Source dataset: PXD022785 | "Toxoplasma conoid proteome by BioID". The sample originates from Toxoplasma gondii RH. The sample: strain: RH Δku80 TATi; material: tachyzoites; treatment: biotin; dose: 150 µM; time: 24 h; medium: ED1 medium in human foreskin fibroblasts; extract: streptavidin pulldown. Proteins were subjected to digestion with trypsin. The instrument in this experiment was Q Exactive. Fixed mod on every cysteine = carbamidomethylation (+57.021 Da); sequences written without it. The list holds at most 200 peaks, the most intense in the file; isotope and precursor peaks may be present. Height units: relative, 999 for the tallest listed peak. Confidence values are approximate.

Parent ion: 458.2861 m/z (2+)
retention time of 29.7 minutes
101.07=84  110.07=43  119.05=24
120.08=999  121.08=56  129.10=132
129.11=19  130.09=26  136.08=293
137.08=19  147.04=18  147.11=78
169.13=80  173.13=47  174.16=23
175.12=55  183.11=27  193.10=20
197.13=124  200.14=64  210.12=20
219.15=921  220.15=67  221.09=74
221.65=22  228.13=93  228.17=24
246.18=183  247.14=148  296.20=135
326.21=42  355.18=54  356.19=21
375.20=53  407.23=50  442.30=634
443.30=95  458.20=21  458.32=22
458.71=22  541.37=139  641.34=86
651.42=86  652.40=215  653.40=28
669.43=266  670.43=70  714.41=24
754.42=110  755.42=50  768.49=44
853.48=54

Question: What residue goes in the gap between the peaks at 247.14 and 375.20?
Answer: Measured gap 128.06 versus residue mass 128.06: a match to glutamine (Q).

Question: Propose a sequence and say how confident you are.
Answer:
1. FVQVPVVK | confident

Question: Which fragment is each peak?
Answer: 101.07 -> Q immonium, 120.08 -> F immonium, 121.08 -> F immonium isotope, 129.10 -> y1-H2O, 130.09 -> y1-NH3, 147.11 -> y1, 169.13 -> internal-VP-CO, 197.13 -> internal-VP, 200.14 -> internal-VQ-CO, 219.15 -> a2, 220.15 -> a2 isotope, 221.65 -> y4++, 228.13 -> internal-VQ, 228.17 -> y2-H2O, 246.18 -> y2, 247.14 -> b2, 296.20 -> internal-VPV, 375.20 -> b3, 442.30 -> y4, 443.30 -> y4 isotope, 541.37 -> y5, 652.40 -> y6-NH3, 653.40 -> y6-NH3 isotope, 669.43 -> y6, 670.43 -> y6 isotope, 768.49 -> y7

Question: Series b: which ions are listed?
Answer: b2 and b3.

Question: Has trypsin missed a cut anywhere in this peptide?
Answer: The peptide contains none.